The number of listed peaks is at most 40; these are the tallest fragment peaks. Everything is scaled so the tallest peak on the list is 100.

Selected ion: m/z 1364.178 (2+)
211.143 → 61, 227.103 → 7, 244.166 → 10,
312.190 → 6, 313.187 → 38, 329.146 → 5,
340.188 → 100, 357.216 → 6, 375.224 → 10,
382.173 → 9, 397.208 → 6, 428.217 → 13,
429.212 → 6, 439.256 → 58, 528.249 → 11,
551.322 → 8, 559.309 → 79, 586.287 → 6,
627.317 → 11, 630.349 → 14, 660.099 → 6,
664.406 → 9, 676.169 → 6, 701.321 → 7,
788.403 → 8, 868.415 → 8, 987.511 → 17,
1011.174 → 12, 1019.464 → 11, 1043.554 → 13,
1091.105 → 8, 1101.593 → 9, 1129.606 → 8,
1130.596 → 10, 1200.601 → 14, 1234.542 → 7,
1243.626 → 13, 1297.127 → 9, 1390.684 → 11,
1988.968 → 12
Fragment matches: 375.224: y3 | 559.309: y5 | 630.349: y6 | 987.511: y10 | 1243.626: y13 | 528.249: b5 | 627.317: b6 | 357.216: y3-H2O | 313.187: internal-PSK | 340.188: internal-PLE | 428.217: internal-PSKD | 439.256: internal-PLEV
Candidate peptides:
* GMPLEVITDYFAFGAQAQASAPSKDI (90%)
Formula: C123H187N29O39S
Cleavages seen: 7 of 25
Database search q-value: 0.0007

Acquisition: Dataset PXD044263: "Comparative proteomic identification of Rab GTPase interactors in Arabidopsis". Species sampled: Arabidopsis thaliana. Proteins were digested with trypsin. Data acquired on Q Exactive.